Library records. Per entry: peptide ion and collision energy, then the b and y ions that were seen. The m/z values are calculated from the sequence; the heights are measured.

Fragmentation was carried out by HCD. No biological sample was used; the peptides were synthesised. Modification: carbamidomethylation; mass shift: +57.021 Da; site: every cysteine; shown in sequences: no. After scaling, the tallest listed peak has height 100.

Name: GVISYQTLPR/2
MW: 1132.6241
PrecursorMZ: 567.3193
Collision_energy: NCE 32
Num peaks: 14
157.097 14 b2
175.119 4 y1
270.181 9 b3
272.172 24 y2
357.213 4 b4
385.256 8 y3
389.216 2 y6^2+
486.303 24 y4
489.274 2 y8^2+
614.362 32 y5
777.425 37 y6
864.457 100 y7
959.520 2 b9
977.541 26 y8

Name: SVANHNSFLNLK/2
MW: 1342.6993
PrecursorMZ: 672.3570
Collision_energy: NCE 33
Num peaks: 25
147.113 100 y1
187.108 95 b2
258.145 31 b3
260.197 72 y2
372.188 9 b4
374.240 60 y3
429.199 4 b8^2+
486.767 65 y8^2+
509.247 39 b5
543.788 29 y9^2+
579.307 52 y10^2+
599.304 15 b11^2+
623.290 30 b6
628.841 10 y11^2+
634.392 16 y5
710.322 31 b7
721.424 48 y6
835.467 87 y7
857.390 58 b8
970.474 57 b9
972.526 56 y8
1084.517 71 b10
1086.569 29 y9
1157.606 36 y10
1197.601 13 b11

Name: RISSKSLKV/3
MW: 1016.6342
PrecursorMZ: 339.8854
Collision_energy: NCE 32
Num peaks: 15
118.086 57 y1
246.181 100 y2
270.192 57 b2
286.679 6 b5^2+
330.195 42 b6^2+
357.224 60 b3
359.265 14 y3
386.737 21 b7^2+
444.257 78 b4
446.297 34 y4
450.785 19 b8^2+
572.352 60 b5
574.392 4 y5
659.383 42 b6
772.468 20 b7

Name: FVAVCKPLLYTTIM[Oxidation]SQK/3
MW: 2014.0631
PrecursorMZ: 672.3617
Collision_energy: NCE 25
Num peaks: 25
147.113 2 y1
247.144 30 b2
318.181 12 b3
362.203 2 y3
412.713 3 y7^2+
417.250 2 b4
458.260 1 b8^2+
494.244 3 y8^2+
509.239 4 y4
514.802 1 b9^2+
622.323 5 y5
655.855 2 y11^2+
719.902 5 y12^2+
723.371 10 y6
799.918 19 y13^2+
824.418 11 y7
849.452 17 y14^2+
884.970 100 y15^2+
915.512 3 b8
934.505 4 y16^2+
987.482 10 y8
1028.596 6 b9
1100.566 2 y9
1191.659 1 b10
1310.702 11 y11